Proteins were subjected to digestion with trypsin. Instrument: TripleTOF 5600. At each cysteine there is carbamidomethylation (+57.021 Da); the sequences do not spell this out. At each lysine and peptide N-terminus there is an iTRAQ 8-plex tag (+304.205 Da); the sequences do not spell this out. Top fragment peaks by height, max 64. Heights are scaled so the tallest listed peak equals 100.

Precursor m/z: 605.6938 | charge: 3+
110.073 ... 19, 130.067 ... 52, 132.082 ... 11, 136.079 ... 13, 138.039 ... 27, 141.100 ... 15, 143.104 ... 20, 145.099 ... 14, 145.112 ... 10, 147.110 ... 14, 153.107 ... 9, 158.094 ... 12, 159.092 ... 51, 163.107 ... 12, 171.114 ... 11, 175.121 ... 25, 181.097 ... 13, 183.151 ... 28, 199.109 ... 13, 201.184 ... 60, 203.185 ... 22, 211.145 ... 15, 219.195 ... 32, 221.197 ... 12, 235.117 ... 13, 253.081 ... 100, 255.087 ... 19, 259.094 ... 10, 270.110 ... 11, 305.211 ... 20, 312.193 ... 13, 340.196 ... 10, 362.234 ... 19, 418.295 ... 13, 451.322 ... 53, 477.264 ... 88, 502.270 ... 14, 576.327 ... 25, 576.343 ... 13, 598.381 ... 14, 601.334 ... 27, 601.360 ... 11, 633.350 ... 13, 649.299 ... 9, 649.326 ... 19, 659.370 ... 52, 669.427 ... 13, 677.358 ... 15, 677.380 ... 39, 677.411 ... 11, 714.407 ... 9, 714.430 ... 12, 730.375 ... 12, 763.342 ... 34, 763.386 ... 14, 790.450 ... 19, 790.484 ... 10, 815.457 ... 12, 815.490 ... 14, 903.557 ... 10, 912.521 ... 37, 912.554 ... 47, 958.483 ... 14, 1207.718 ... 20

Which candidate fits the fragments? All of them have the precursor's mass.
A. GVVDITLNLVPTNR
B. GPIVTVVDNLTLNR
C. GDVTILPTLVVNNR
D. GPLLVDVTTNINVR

Answer: C

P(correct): 99%
Fragment ions: y1-17 158.09, y1 175.12, whole tag 305.21, internal-LPT 312.19, b1 362.23, b2 477.26, y4 502.27, b3 576.33, y5 601.33, b4-18 659.37, b4 677.38, y6 714.43, b5 790.45, b6 903.56, y8 912.52